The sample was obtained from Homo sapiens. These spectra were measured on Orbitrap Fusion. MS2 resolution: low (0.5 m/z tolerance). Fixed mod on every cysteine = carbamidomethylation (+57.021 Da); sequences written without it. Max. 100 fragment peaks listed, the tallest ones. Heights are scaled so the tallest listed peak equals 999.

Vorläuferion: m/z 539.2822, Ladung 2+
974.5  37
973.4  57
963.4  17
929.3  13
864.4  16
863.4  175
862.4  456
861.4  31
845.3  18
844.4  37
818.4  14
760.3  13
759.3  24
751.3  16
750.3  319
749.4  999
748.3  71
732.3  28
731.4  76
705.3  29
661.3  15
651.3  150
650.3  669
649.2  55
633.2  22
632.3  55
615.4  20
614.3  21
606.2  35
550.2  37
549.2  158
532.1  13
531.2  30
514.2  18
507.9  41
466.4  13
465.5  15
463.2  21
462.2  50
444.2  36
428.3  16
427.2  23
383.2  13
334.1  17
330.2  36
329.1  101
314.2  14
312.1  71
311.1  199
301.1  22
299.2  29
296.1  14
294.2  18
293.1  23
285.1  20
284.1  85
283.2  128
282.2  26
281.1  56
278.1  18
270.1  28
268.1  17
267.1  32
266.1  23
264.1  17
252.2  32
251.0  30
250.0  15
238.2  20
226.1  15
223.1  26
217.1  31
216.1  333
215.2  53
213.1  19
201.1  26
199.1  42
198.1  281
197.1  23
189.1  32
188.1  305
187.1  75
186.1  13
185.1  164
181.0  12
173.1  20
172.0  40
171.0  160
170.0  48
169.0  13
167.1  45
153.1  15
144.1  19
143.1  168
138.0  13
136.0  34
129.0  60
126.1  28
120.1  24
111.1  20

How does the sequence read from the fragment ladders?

The uncharged mass of the precursor at m/z 539.2822 (2+) is 1076.550 Da.

Reading from the C-terminal end, the y series starts at water plus a proton (19.018):
y(n) 185.1: +166.1 = an unresolved gap
y(n) 299.2: +114.1 = N
y(n) 462.2: +163.0 = Y
y(n) 549.2: +87.0 = S
y(n) 650.3: +101.1 = T
y(n) 749.4: +99.1 = V
y(n) 862.4: +113.0 = L/I
Subtracting the last y ion from MH+: 215.2 = tentatively K/Q + S, or N + T, order unknown

b series | from N-terminus | start H+ (1.007):
b2 216.1: +215.1 = tentatively K/Q + S, or N + T, order unknown
b3 329.1: +113.0 = L/I

Partial sequence: <gap 215.1>LVTSYN<gap 166.1>. Mass does not tell L from I, so L stands for either.

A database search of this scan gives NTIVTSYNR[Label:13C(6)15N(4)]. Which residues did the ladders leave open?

NT weighs 215.091, for the gap of 215.1.
R[Label:13C(6)15N(4)] weighs 166.109, for the gap of 166.1.
Its calculated mass is 1076.549 Da, and the precursor gives 1076.550.

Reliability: very strong
Ions assigned:
imm(Y) 136.0
y_1-H2O 167.1
y_1 185.1
a_2 188.1
b_2-H2O 198.1
b_2 216.1
y_2 299.2
a_3 301.1
b_3-H2O 311.1
b_3 329.1
y_3-H2O 444.2
y_3 462.2
y_3 iso1 463.2
y_4-H2O 531.2
y_4-H2O iso1 532.1
y_4 549.2
y_4 iso1 550.2
y_5-H2O 632.3
y_5 650.3
y_5 iso1 651.3
y_6-H2O 731.4
y_6 749.4
y_6 iso1 750.3
y_7-H2O 844.4
y_7-H2O iso1 845.3
y_7 862.4
y_7 iso1 863.4